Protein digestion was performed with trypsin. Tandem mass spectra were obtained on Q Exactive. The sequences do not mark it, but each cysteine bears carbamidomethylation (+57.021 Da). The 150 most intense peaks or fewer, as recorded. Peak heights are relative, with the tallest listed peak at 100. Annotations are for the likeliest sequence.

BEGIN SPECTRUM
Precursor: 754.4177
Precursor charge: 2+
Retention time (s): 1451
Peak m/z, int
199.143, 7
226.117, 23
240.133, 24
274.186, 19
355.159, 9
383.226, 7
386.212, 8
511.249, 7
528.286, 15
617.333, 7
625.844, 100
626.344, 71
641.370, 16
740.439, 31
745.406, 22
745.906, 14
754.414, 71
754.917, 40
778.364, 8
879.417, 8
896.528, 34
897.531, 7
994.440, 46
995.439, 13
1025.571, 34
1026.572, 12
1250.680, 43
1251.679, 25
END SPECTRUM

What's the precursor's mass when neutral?
Neutral mass: 1506.821 Da; formula: (m/z − 1.00728) × 2.

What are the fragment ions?
m/z 386.212: y4
m/z 528.286: y6
m/z 641.370: y7
m/z 740.439: y8
m/z 896.528: y10
m/z 1025.571: y11
m/z 1250.680: y13
m/z 625.844: y13^2
m/z 617.333: y13-NH3^2
m/z 240.133: b2-H2O
m/z 745.406: precursor-H2O^2
m/z 754.414: precursor^2
m/z 199.143: internal-VV
m/z 226.117: internal-PQ
m/z 355.159: internal-PQE
m/z 511.249: internal-PQEGV
m/z 626.344: y13^2 M+1
m/z 745.906: precursor-H2O^2 M+1
m/z 754.917: precursor^2 M+1
m/z 897.531: y10 M+1
m/z 1026.572: y11 M+1
m/z 1251.679: y13 M+1

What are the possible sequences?
EKPQEGVVIAAGPGR (confidence 0.99)

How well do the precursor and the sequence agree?
The error is +3.6 ppm relative to the theoretical m/z of 754.4150.

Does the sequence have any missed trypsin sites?
Missed sites: 0.

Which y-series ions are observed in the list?
y4, y6, y7, y8, y10, y11 and y13.

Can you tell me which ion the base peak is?
The signal at m/z 625.844 corresponds to y13^2, namely the last 13 residues (PQEGVVIAAGPGR), charge 2+.